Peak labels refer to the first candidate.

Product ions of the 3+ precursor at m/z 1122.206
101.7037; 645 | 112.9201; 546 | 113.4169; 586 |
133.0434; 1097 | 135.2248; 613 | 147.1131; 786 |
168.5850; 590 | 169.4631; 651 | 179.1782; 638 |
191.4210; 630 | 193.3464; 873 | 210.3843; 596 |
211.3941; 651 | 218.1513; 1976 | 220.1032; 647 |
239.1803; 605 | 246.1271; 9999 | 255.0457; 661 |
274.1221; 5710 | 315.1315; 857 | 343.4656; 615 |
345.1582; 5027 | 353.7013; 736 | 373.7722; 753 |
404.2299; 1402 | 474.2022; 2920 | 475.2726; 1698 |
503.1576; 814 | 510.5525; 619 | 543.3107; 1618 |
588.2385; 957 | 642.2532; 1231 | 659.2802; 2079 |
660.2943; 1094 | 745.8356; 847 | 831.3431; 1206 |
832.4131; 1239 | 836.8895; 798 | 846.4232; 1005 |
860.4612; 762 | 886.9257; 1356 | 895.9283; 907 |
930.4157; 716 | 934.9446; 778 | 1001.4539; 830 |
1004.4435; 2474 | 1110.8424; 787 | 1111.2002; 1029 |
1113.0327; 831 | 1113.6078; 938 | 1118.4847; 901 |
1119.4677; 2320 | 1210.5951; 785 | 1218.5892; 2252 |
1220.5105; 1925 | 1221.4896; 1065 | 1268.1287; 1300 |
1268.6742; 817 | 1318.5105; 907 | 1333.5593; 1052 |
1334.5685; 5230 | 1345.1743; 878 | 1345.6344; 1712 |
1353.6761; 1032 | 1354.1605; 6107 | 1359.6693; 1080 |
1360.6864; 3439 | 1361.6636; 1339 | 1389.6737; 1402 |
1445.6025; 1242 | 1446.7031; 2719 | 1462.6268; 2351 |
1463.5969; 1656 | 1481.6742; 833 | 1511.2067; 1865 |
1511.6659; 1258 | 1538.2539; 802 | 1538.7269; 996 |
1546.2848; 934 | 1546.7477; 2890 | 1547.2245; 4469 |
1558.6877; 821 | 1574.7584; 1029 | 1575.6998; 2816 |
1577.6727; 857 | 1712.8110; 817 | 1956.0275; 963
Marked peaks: 133.04 [a_1], 147.11 [y_1], 218.15 [y_2], 246.13 [a_2], 274.12 [b_2], 315.13 [AEN internal], 345.16 [b_3], 404.23 [y_3], 474.20 [b_4], 475.27 [y_4], 588.24 [b_5], 642.25 [b_6-NH3], 659.28 [b_6], 831.34 [b_8], 836.89 [b_16-H2O(2+)], 886.93 [b_17-NH3(2+)], 930.42 [b_9], 1001.45 [b_10], 1004.44 [y_9], 1119.47 [y_10], 1220.51 [y_11], 1334.57 [y_12], 1353.68 [y_25(2+)], 1445.60 [y_13-NH3], 1462.63 [y_13], 1558.69 [y_14-NH3], 1575.70 [y_14]
Call: C(cam)LAENAGDVAFVKDVTVLQNTDGNNN(deam)EAWAK (prob. 30%) / C(cam)LAENAGDVAFVKDVTVLQNTDGN(deam)NNEAWAK (prob. 30%) / C(cam)LAENAGDVAFVKDVTVLQNTDGNN(deam)NEAWAK (prob. 30%)
Measured neutral mass: 3363.596 Da

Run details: This sample is of Homo sapiens origin. Proteolytic enzyme: trypsin. Ions fragmented via HCD.